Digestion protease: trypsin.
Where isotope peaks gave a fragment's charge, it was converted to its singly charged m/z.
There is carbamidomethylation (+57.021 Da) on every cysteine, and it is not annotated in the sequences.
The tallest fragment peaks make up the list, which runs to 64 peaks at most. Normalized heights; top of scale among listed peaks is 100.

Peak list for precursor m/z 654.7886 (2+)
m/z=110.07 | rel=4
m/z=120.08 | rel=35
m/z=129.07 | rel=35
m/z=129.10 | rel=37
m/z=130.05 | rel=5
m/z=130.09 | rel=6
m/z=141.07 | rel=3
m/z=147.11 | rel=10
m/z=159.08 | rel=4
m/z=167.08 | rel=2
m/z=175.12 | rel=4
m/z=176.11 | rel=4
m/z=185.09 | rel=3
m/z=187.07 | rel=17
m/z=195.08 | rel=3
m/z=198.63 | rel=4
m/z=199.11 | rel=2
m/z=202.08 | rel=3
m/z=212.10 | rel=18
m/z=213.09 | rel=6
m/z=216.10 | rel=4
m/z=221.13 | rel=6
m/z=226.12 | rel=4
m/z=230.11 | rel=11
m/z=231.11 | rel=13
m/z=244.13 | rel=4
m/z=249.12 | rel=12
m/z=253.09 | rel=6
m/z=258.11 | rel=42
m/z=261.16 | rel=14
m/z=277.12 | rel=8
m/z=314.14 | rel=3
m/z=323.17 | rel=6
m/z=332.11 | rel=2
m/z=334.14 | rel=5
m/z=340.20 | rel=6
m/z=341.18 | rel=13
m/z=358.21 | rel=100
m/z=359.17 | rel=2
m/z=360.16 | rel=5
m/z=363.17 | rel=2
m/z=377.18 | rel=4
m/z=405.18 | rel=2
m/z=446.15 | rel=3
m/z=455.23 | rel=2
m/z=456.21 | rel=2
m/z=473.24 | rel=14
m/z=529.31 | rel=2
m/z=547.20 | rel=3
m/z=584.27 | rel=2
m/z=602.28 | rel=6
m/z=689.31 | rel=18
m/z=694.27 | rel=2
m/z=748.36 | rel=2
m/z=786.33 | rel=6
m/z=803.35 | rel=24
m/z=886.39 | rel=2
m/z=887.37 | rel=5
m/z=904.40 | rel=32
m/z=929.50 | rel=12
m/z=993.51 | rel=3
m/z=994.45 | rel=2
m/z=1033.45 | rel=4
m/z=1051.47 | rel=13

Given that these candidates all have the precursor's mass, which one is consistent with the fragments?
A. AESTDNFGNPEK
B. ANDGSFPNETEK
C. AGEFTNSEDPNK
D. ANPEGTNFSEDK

(C)
Compare the matched b and y ions: 1 for A, 1 for B, 12 for C and 1 for D.

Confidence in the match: confident
Fragment ions: 147.11 is y1 | 261.16 is y2 | 358.21 is y3 | 473.24 is y4 | 602.28 is y5 | 689.31 is y6 | 803.35 is y7 | 904.40 is y8 | 1051.47 is y9 | 129.07 is b2 | 258.11 is b3 | 405.18 is b4 | 129.10 is y1-H2O | 130.09 is y1-NH3 | 244.13 is y2-NH3 | 340.20 is y3-H2O | 341.18 is y3-NH3 | 455.23 is y4-H2O | 456.21 is y4-NH3 | 584.27 is y5-H2O | 786.33 is y7-NH3 | 886.39 is y8-H2O | 887.37 is y8-NH3 | 1033.45 is y9-H2O | 230.11 is a3 | 377.18 is a4 | 159.08 is int(GE-CO) | 185.09 is int(DP-CO) | 187.07 is int(GE) | 202.08 is int(NS) | 212.10 is int(PN) | 213.09 is int(DP) | 216.10 is int(TN) | 221.13 is int(FT-CO) | 231.11 is int(FT-H2O) | 249.12 is int(FT) | 277.12 is int(EF) | 332.11 is int(SED) | 334.14 is int(GEF) | 363.17 is int(FTN) | 446.15 is int(NSED) | 120.08 is immonium F